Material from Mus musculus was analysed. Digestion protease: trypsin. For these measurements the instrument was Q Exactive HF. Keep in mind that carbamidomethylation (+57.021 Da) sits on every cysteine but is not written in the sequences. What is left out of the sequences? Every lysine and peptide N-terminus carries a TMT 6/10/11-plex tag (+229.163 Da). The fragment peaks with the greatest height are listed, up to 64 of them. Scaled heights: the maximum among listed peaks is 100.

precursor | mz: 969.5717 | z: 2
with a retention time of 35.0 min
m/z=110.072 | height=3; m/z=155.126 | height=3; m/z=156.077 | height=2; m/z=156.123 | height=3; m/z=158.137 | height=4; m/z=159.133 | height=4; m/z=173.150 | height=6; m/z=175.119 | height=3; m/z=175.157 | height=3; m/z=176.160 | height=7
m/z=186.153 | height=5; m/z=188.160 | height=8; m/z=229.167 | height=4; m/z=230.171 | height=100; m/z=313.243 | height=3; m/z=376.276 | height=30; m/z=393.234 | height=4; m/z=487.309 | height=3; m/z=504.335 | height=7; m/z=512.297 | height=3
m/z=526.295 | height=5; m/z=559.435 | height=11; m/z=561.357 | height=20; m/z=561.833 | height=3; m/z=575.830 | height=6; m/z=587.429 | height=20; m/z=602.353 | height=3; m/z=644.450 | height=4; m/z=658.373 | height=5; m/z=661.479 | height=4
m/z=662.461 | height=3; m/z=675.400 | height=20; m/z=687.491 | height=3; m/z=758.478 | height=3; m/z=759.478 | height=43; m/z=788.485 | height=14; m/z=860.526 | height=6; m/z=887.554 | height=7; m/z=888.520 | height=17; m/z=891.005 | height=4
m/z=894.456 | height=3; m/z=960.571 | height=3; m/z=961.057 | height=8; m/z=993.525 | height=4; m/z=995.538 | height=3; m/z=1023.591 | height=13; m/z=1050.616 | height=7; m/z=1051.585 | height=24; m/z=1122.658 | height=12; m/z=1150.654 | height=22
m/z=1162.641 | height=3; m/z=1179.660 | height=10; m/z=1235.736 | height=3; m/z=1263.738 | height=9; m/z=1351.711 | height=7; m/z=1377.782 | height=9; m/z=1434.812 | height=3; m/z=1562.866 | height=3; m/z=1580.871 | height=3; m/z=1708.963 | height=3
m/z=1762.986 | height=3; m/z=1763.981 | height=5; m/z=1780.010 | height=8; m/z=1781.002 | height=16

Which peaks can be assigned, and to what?
mz,ion
376.276,y1 +K
504.335,y2 +Q
561.357,y3 +G
675.400,y4 +N
788.485,y5 +I
887.554,y6 +V
1050.616,y7 +Y
1179.660,y8 +E
1351.711,y10 +GD
587.429,b1 +K
644.450,b2 +G
759.478,b3 +D
888.520,b4 +E
1051.585,b5 +Y
526.295,b5++
1150.654,b6 +V
575.830,b6++
1263.738,b7 +I
1377.782,b8 +N
1434.812,b9 +G
1562.866,b10 +Q
487.309,y2-NH3
658.373,y4-NH3
1162.641,y8-NH3
559.435,a1
860.526,a4
1023.591,a5
1122.658,a6
1235.736,a7
960.571,prec-H2O++
961.057,prec-NH3++
230.171,cleaved tag

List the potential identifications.
* KGDEYVINGQK (0.99)

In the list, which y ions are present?
y1, y2, y3, y4, y5, y6, y7, y8 and y10.

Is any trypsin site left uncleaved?
The sequence shows 1: after K1.

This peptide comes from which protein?
Medium-chain specific acyl-CoA dehydrogenase, mitochondrial (Acadm, P45952), residues 179 to 189.